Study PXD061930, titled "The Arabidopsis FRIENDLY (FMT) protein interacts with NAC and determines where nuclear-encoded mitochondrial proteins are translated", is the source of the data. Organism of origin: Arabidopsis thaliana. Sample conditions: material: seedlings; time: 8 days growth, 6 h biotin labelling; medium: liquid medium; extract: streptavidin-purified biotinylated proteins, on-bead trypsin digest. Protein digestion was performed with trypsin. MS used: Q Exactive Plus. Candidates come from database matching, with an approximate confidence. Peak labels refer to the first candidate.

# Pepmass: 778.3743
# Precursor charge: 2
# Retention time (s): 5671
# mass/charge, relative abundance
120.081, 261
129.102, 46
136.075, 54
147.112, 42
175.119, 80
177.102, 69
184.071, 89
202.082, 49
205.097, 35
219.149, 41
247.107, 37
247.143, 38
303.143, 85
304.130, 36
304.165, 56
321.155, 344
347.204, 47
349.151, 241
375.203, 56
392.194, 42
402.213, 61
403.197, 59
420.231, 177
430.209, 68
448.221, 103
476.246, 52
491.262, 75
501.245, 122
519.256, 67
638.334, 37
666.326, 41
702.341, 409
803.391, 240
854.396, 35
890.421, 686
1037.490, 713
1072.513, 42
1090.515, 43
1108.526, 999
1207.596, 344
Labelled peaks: 120.081 is immonium F, 175.119 is y1, 177.102 is internal GF-CO, 184.071 is b3-H2O, 202.082 is b3, 205.097 is internal GF, 219.149 is internal FV-CO, 247.143 is internal FV, 304.165 is internal GFV, 321.155 is a4, 347.204 is y3, 349.151 is b4, 375.203 is internal GFVA, 430.209 is b5-H2O, 448.221 is b5, 476.246 is y4, 491.262 is a6, 501.245 is b6-H2O, 519.256 is b6, 666.326 is b7, 702.341 is y6, 803.391 is y7, 854.396 is b9, 890.421 is y8, 1037.490 is y9, 1090.515 is y10-H2O, 1108.526 is y10, 1207.596 is y11
ID: GSGFVAFSTPEEATR - very strong
Molecular formula: C68H102N18O24
Explained intensity: 88%
Measured neutral mass: 1554.734 Da
Residues the ladder does not order: G1-G3, P10-E11, A13-T14